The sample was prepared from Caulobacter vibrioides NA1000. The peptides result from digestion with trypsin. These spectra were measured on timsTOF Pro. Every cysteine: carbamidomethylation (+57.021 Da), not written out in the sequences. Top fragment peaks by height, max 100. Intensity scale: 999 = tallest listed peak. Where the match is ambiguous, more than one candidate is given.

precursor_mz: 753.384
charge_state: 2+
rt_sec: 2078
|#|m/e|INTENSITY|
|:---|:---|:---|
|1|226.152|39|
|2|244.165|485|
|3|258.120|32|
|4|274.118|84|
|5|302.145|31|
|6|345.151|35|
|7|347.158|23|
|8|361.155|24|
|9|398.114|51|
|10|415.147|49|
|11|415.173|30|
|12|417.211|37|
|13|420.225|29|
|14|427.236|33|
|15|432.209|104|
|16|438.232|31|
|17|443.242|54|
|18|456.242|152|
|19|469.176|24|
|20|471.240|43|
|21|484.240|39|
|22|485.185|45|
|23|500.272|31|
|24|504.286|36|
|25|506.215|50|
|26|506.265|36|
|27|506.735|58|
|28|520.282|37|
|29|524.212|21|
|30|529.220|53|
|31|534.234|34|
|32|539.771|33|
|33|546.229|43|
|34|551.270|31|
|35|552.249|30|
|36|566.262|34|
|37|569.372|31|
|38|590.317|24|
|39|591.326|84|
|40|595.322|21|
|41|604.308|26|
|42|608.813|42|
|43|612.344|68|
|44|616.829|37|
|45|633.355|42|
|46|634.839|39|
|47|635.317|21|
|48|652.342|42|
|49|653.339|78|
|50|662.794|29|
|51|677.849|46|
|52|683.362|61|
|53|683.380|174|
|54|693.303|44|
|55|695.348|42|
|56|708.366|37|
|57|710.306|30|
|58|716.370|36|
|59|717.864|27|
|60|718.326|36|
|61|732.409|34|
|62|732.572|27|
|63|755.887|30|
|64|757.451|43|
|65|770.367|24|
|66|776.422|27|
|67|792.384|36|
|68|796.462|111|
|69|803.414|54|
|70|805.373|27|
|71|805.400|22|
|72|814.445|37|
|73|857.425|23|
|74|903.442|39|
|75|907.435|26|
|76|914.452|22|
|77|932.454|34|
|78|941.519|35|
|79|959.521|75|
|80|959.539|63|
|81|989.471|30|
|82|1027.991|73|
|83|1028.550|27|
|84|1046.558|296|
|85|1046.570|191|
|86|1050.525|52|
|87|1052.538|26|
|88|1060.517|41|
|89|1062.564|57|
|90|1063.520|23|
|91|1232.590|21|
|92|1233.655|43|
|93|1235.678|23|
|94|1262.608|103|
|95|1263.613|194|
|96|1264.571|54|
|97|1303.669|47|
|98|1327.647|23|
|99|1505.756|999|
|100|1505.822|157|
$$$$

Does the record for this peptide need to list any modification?
No.

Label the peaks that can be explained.
y2 +PK	244.165
y4 +PD	456.242
y5 +R	612.344
y6 +A	683.380
y7 +L	796.462
y8 +Y	959.539
y9 +S	1046.558
y10 2+ +W	616.829
y11 +A	1303.669
y11 2+	652.342
y12 2+ +M	717.864
b3 +AMA	274.118
b6 +WSY	710.306
b9 +LAR	1050.525
b11 +PD	1262.608
y2-H2O	226.152
y4-H2O	438.232
y5-NH3	595.322
y8-H2O	941.519
y9-H2O	1028.550
b5-H2O	529.220
b7-H2O	805.373
precursor	1505.756

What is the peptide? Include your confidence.
#1 AMAWSYLARPDPK | confident

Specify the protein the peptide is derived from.
MmcQ/YjbR family DNA-binding protein (CCNA_03423, A0A0H3CBJ8), residues 40 to 52.

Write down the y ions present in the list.
y2, y4, y5, y6, y7, y8, y9, y10, y11 and y12.